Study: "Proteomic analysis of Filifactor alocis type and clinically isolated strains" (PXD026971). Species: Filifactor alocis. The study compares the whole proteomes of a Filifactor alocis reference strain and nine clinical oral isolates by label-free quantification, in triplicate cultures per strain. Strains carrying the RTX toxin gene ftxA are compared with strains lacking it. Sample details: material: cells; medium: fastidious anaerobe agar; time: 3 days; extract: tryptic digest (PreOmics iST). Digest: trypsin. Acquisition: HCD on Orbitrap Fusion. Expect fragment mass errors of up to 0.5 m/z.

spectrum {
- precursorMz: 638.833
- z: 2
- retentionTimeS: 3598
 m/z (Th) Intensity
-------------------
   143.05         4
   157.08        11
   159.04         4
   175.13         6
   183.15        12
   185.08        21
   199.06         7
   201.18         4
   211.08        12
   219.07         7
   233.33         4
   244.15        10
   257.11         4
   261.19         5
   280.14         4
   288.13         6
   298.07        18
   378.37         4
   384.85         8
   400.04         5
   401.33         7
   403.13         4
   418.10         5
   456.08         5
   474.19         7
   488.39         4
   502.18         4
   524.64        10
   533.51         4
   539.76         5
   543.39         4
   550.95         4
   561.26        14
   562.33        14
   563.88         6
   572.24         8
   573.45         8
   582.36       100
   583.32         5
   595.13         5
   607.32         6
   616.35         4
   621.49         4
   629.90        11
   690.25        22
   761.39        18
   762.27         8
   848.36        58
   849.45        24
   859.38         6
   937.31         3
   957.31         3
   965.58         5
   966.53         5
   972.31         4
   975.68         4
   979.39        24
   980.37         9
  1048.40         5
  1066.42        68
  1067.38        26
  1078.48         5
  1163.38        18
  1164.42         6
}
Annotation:
175.13 y1
288.13 y2
474.19 y4
561.26 y5
690.25 y6
761.39 y7
848.36 y8
979.39 y9
1066.42 y10
1163.38 y11
582.36 y11²⁺
211.08 b2
298.07 b3
157.08 y1-H2O
1048.40 y10-H2O
524.64 y10-H2O²⁺
280.14 b3-H2O
183.15 a2
629.90 parent-H2O²⁺
762.27 y7 isotope
849.45 y8 isotope
980.37 y9 isotope
1067.38 y10 isotope
1164.42 y11 isotope
Match: LPSMSAESSVLR, probability 0.99
PTMs: none
Molecular formula: C53H93N15O19S
Bond coverage: 10 of 11
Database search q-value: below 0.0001
Taxon: Filifactor alocis
Precursor neutral mass: 1275.651 Da
Order not shown by the fragments: S9-V10